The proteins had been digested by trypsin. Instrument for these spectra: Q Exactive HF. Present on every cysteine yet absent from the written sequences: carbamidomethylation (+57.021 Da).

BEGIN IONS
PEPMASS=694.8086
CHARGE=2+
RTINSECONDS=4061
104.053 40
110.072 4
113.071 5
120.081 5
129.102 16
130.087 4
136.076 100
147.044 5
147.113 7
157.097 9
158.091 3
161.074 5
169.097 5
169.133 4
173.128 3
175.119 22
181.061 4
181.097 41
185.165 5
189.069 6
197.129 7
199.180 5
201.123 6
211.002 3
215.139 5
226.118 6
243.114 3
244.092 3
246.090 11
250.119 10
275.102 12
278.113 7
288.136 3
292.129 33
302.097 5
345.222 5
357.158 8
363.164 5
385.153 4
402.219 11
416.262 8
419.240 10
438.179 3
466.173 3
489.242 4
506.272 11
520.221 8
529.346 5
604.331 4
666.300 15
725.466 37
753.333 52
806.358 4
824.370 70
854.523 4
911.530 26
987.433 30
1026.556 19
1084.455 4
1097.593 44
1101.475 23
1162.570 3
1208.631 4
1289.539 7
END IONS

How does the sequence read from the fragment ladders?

For precursor m/z 694.8086 and charge 2+: neutral mass 1387.603 Da.

Reading from the C-terminal end, the y series starts at water plus a proton (19.018):
y1 175.119: +156.101 = R
y3 419.240: +244.121 = a gap that fits F + P, or L/I + M (order open)
y4 506.272: +87.032 = S
y5 666.300: +160.028 = C(+57.02)
y6 753.333: +87.033 = S
y7 824.370: +71.037 = A
y8 987.433: +163.063 = Y
y9 1101.475: +114.042 = N
y11 1289.539: +188.064 = a gap that fits G + M, or S + T (order open)
Gap from the last y ion to MH+: 99.07 = V

Stepping through the b ions from the N-terminus, beginning from a proton (1.007):
b? 157.097: +156.090 = a gap that fits R, or G + V (order open)
b? 288.136: +131.039 = M

Across the two ladders, b 157.097 to the complement of y 1289.539: 57.02 = G

Sequence with mass gaps: VGMNYASCS(244.121 Da)R.

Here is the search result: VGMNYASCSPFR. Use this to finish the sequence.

- PF: calculated 244.121, observed 244.121
The peptide's calculated mass is 1387.601 Da.

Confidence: firm
Peak identities: 104.053 -> Imm-M | 120.081 -> Imm-F | 129.102 -> a2 | 136.076 -> Imm-Y | 157.097 -> b2 | 158.091 -> y1-NH3 | 161.074 -> int(GM-CO) | 175.119 -> y1 | 189.069 -> int(GM) | 246.090 -> int(MN) | 250.119 -> int(NY-CO) | 278.113 -> int(NY) | 288.136 -> b3 | 385.153 -> b4-NH3 | 419.240 -> y3 | 466.173 -> int(GMNY) | 489.242 -> y4-NH3 | 506.272 -> y4 | 666.300 -> y5 | 753.333 -> y6 | 806.358 -> y7-H2O | 824.370 -> y7 | 987.433 -> y8 | 1084.455 -> y9-NH3 | 1101.475 -> y9 | 1289.539 -> y11